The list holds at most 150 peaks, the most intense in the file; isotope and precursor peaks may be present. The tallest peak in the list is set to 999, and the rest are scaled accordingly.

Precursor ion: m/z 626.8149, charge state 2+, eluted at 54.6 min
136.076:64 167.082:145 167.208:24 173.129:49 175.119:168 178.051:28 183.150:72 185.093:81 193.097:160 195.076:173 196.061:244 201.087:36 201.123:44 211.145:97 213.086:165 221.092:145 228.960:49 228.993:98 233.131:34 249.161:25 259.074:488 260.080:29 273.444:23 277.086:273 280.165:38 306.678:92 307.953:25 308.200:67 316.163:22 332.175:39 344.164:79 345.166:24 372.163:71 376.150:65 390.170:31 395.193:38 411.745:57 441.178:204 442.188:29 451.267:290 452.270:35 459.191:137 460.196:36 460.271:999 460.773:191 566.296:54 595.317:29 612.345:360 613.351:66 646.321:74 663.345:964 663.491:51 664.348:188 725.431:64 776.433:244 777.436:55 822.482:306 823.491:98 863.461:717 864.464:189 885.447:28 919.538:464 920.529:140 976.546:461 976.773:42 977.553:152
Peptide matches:
* EM[Oxidation]ISLPDYIR (almost certain)
Chemical formula: C55H89N13O18S | Theoretical neutral mass: 1251.6169 Da | Mass error: -1.3 ppm | Cleavages seen: 7 of 9 | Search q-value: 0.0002 | Observed mass: 1251.615 Da
Fragment assignments: 175.119 y1 | 451.267 y3 | 566.296 y4 | 663.345 y5 | 332.175 y5(2+) | 776.433 y6 | 863.461 y7 | 976.546 y8 | 277.086 b2 | 390.170 b3 | 646.321 y5-NH3 | 213.086 b2-CH4SO | 259.074 b2-H2O | 372.163 b3-H2O | 459.191 b4-H2O | 173.129 IS-CO internal | 183.150 LP-CO internal | 201.123 IS internal | 211.145 LP internal | 376.150 PDY internal | 136.076 imm Y | 260.080 b2-H2O 13C | 452.270 y3 13C | 460.196 b4-H2O 13C | 664.348 y5 13C | 777.436 y6 13C | 864.464 y7 13C | 977.553 y8 13C

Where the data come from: The sample: organism: Metallosphaera javensis; material: whole cells; treatment: none (host monoculture). Enzyme used for proteolysis: trypsin. Note that the data were acquired on Orbitrap Exploris 480 with HCD fragmentation.